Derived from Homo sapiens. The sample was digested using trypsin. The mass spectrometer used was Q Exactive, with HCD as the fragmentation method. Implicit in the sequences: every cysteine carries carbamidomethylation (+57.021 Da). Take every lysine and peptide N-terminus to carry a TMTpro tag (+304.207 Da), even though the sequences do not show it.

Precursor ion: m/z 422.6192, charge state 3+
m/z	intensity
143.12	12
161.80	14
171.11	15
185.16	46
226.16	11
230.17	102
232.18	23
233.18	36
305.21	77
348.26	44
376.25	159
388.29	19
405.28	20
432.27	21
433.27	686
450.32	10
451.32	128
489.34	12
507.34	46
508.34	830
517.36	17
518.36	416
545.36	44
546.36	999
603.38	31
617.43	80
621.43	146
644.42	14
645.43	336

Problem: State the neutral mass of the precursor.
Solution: It is 1264.836 Da, since (m/z − 1.00728) × 3 gives that value.

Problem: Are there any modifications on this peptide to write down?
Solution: None.

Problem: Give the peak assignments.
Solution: 451.32 = y1+ +K | 226.16 = y1++ | 508.34 = y2+ +G | 621.43 = y3+ +I | 376.25 = b1+ +A | 433.27 = b2+ +G | 546.36 = b3+ +L | 645.43 = b4+ +V | 348.26 = a1+ | 405.28 = a2+ | 518.36 = a3+ | 617.43 = a4+ | 143.12 = GL-CO internal | 171.11 = GL internal | 305.21 = intact tag

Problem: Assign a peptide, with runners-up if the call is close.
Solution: AGLVIGK
Estimated probability: 0.99

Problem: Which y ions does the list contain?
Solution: y1, y2 and y3.

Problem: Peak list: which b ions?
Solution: b1, b2, b3 and b4.

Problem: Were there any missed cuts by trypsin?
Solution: Zero.